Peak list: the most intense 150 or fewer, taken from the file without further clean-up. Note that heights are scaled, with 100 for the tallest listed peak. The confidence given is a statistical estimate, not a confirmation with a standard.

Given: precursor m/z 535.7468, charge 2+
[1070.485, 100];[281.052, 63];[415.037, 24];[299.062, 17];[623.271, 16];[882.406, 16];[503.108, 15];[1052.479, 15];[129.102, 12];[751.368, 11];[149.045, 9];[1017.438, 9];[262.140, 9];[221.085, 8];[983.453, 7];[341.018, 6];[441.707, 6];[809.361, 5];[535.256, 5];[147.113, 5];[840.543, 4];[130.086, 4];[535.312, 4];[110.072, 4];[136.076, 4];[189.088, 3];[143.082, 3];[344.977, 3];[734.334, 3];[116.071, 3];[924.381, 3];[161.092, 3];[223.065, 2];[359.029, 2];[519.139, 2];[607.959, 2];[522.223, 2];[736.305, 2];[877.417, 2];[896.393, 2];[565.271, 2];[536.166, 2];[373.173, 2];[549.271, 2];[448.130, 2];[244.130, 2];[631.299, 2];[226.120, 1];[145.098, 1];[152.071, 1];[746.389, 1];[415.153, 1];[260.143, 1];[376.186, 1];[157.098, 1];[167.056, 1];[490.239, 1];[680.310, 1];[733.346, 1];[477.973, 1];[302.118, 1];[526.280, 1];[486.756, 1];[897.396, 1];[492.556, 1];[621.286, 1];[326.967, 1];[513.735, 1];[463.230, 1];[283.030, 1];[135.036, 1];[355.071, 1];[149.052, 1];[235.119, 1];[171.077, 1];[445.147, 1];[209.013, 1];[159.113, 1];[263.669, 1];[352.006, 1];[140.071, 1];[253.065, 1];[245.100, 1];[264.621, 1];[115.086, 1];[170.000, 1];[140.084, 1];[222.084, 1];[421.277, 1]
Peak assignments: 147.113 y(1) +K, 262.140 y(2) +D, 522.223 y(4) +ME, 623.271 y(5) +T, 751.368 y(6) +K, 376.186 y(6)(2+), 882.406 y(7) +M, 441.707 y(7)(2+), 983.453 y(8) +T, 189.088 b(2) +ST, 549.271 b(5) +MKT, 680.310 b(6) +M, 809.361 b(7) +E, 924.381 b(8) +D, 129.102 y(1)-H2O, 130.086 y(1)-NH3, 244.130 y(2)-H2O, 373.173 y(3)-H2O, 734.334 y(6)-NH3, 171.077 b(2)-H2O, 302.118 b(3)-H2O, 161.092 a(2), 1070.485 parent
Peptide matches:
1. STMKTMEDK (prob. 0.99)
PTMs: none | Chemical formula: C42H75N11O17S2 | Calculated mass: 1069.4784 Da | Explained intensity: 46% | Bonds covered: 8 of 8 | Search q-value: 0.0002 | Source protein: E2F-associated phosphoprotein (EAPP, Q56P03) | Protein's organism: Homo sapiens | Measured neutral mass: 1069.479 Da | Residues whose order the peaks leave open: none

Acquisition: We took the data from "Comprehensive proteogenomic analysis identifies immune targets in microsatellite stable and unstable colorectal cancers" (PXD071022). Organism(s): Homo sapiens. The sample: material: primary tumor tissue (colon); clinical group: colorectal adenocarcinoma; extract: HLA class I peptides (W6/32 immunoprecipitation). Digestion protocol: none (no protease). Measured on Orbitrap Ascend.